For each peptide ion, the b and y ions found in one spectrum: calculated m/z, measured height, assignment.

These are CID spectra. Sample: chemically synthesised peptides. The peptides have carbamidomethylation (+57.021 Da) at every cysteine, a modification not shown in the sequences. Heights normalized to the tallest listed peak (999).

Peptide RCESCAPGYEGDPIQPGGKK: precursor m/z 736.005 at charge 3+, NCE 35
(1592.6469,20) <b14>
(1442.7274,10) <y14>
(1382.5100,320) <b12>
(1267.4830,20) <b11>
(1210.4615,70) <b10>
(1125.5898,30) <y11>
(1081.4189,90) <b9>
(1030.4517,50) <b19^2+>
(1025.4539,20) <y19^2+>
(996.5472,150) <y10>
(966.4042,60) <b18^2+>
(945.4385,40) <y18^2+>
(939.5258,70) <y9>
(937.8934,20) <b17^2+>
(918.3557,60) <b8>
(909.3827,40) <b16^2+>
(880.9172,30) <y17^2+>
(861.3342,120) <b7>
(824.4988,180) <y8>
(796.8270,50) <b14^2+>
(764.2814,440) <b6>
(757.3859,60) <y15^2+>
(727.4461,999) <y7>
(721.8674,390) <y14^2+>
(693.2443,300) <b5>
(673.3409,70) <y13^2+>
(644.8303,60) <y12^2+>
(634.2452,20) <b11^2+>
(614.3621,120) <y6>
(605.7344,80) <b10^2+>
(563.2986,30) <y11^2+>
(533.2137,30) <b4>
(498.7773,100) <y10^2+>
(486.3035,410) <y5>
(470.2665,40) <y9^2+>
(459.6815,50) <b8^2+>
(446.1816,50) <b3>
(412.7531,340) <y8^2+>
(389.2507,40) <y4>
(382.6443,10) <b6^2+>
(347.1258,10) <b5^2+>
(332.2292,70) <y3>
(317.1390,10) <b2>
(267.1105,30) <b4^2+>
(223.5945,20) <b3^2+>

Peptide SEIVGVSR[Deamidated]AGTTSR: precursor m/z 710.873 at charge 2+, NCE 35
(1246.6273,30) <b13>
(1204.6644,20) <y12>
(1159.5953,70) <b12>
(1091.5803,150) <y11>
(1058.5476,120) <b11>
(992.5120,849) <y10>
(957.5000,160) <b10>
(935.4905,150) <y9>
(900.4785,280) <b9>
(836.4221,999) <y8>
(829.4414,190) <b8>
(749.3900,230) <y7>
(672.3563,200) <b7>
(667.3572,20) <y13^2+>
(602.8359,280) <y12^2+>
(592.3049,639) <y6>
(585.3243,559) <b6>
(546.2938,280) <y11^2+>
(521.2678,649) <y5>
(496.7596,20) <y10^2+>
(486.2558,120) <b5>
(468.2489,130) <y9^2+>
(464.2463,260) <y4>
(429.2344,250) <b4>
(363.1987,160) <y3>
(330.1660,250) <b3>
(262.1510,80) <y2>
(217.0819,60) <b2>

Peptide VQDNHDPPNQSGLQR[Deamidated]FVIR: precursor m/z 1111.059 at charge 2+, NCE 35
(1627.8551,10) <y14>
(1530.6931,10) <b14>
(1512.8281,340) <y13>
(1204.6797,20) <y10>
(1145.4971,20) <b10>
(1076.6211,20) <y9>
(997.4955,30) <y17^2+>
(989.5891,50) <y8>
(932.5676,100) <y7>
(917.9270,20) <b16^2+>
(882.9606,10) <y15^2+>
(819.4835,30) <y6>
(806.3428,10) <b7>
(756.9177,30) <y13^2+>
(709.2900,999) <b6>
(691.4250,50) <y5>
(594.2631,60) <b5>
(534.3398,70) <y4>
(387.2714,10) <y3>

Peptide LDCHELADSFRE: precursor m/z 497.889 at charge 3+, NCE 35
(966.4527,20) <y8>
(954.3986,30) <b8>
(839.3716,140) <b7>
(837.4101,30) <y7>
(768.3345,140) <b6>
(724.3260,430) <y6>
(689.7883,669) <y11^2+>
(672.8037,90) <b11^2+>
(655.2504,200) <b5>
(653.2889,999) <y5>
(632.2748,619) <y10^2+>
(552.2595,30) <y9^2+>
(538.2620,500) <y4>
(526.2078,60) <b4>
(521.2189,90) <b9^2+>
(483.7300,90) <y8^2+>
(477.7029,629) <b8^2+>
(451.2299,340) <y3>
(420.1895,400) <b7^2+>
(419.2087,50) <y7^2+>
(389.1489,30) <b3>
(384.6709,270) <b6^2+>
(362.6667,100) <y6^2+>
(328.1288,60) <b5^2+>
(327.1481,110) <y5^2+>
(304.1616,90) <y2>
(269.6346,70) <y4^2+>
(229.1183,150) <b2>
(226.1186,20) <y3^2+>
(148.0604,10) <y1>

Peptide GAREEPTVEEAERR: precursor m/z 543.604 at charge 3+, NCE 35
(1298.5859,629) <b12>
(1169.5433,30) <b11>
(1098.5062,140) <b10>
(989.5010,10) <y8>
(969.4636,350) <b9>
(888.4534,20) <y7>
(840.4210,240) <b8>
(789.3849,80) <y6>
(786.3923,20) <y13^2+>
(750.8737,30) <y12^2+>
(741.3526,380) <b7>
(727.8472,999) <b13^2+>
(672.8231,729) <y11^2+>
(660.3423,90) <y5>
(649.7966,20) <b12^2+>
(640.3049,50) <b6>
(608.3018,320) <y10^2+>
(585.2753,40) <b11^2+>
(531.2997,110) <y4>
(495.2542,400) <y8^2+>
(485.2354,160) <b9^2+>
(460.2627,80) <y3>
(444.7303,110) <y7^2+>
(420.7141,70) <b8^2+>
(414.2096,240) <b4>
(395.1961,140) <y6^2+>
(371.1799,170) <b7^2+>
(331.2201,869) <y2>
(320.6561,30) <b6^2+>
(285.1670,140) <b3>
(272.1297,40) <b5^2+>
(266.1535,390) <y4^2+>
(230.6350,20) <y3^2+>
(175.1190,250) <y1>
(166.1137,839) <y2^2+>

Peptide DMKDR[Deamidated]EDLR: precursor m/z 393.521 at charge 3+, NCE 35
(647.2817,10) <b5>
(532.2725,180) <y4>
(502.7213,20) <b8^2+>
(490.1966,10) <b4>
(466.7434,999) <y7^2+>
(446.1793,70) <b7^2+>
(403.2299,310) <y3>
(402.6960,10) <y6^2+>
(375.1697,60) <b3>
(345.1825,10) <y5^2+>
(324.1445,50) <b5^2+>
(288.2030,220) <y2>
(266.6399,30) <y4^2+>
(247.0747,220) <b2>
(202.1186,30) <y3^2+>
(175.1190,60) <y1>

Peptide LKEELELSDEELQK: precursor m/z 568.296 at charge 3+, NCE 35
(1428.7104,20) <b12>
(1315.6263,30) <b11>
(1057.5411,30) <b9>
(961.4836,320) <y8>
(942.5142,60) <b8>
(855.4822,420) <b7>
(848.3996,909) <y7>
(795.3989,320) <y13^2+>
(778.8881,999) <b13^2+>
(761.3676,739) <y6>
(742.3981,629) <b6>
(731.3514,629) <y12^2+>
(714.8588,200) <b12^2+>
(666.8301,80) <y11^2+>
(658.3168,290) <b11^2+>
(646.3406,380) <y5>
(613.3555,320) <b5>
(602.3088,140) <y10^2+>
(593.7955,310) <b10^2+>
(545.7668,370) <y9^2+>
(529.2742,390) <b9^2+>
(517.2980,400) <y4>
(500.2715,130) <b4>
(481.2455,789) <y8^2+>
(471.7608,649) <b8^2+>
(428.2448,649) <b7^2+>
(424.7034,629) <y7^2+>
(388.2554,170) <y3>
(381.1874,120) <y6^2+>
(371.7027,330) <b6^2+>
(371.2289,90) <b3>
(323.6740,50) <y5^2+>
(307.1814,40) <b5^2+>
(275.1714,90) <y2>
(259.1526,70) <y4^2+>
(250.6394,30) <b4^2+>
(242.1863,130) <b2>
(194.6314,20) <y3^2+>
(186.1181,30) <b3^2+>